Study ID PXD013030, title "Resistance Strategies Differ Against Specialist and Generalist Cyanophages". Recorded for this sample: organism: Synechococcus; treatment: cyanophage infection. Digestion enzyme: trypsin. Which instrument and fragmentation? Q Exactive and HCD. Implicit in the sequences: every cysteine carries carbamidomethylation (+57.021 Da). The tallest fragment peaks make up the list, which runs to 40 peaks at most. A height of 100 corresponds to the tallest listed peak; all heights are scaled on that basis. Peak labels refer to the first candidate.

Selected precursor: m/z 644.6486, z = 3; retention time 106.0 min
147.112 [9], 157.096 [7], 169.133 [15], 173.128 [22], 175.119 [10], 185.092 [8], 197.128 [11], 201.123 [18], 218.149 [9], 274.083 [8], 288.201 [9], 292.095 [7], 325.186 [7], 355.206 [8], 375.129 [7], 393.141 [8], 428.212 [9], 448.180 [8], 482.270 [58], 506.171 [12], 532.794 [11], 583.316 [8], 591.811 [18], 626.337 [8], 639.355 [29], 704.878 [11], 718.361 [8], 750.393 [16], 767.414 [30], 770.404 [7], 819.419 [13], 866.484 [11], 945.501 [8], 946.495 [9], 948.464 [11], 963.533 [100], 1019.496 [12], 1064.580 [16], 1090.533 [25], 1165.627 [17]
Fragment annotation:
147.112  y1 +K
218.149  y2 +A
355.206  y3 +H
639.355  y6 +GNL
767.414  y7 +Q
866.484  y8 +V
963.533  y9 +P
482.270  y9++
1064.580  y10 +T
532.794  y10++
1165.627  y11 +T
583.316  y11++
704.878  y14++ +GSV
770.404  y15++ +M
292.095  b3 +GSM[Oxidation]
393.141  b4 +T
201.123  y2-NH3
750.393  y7-NH3
274.083  b3-H2O
375.129  b4-H2O
506.171  b5-H2O
169.133  int PV-CO
197.128  int PV
325.186  int PVQ
Hits:
1. GSM[Oxidation]TMGSVTTPVQGNLHAK [almost certain, 99%]
Formula: C79H134N24O28S2
Monoisotopic mass: 1930.9241 Da
Share of listed intensity explained: 70%
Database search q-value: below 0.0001
Order not fixed by the main ion series: G1-M3, G6-V8, G14-L16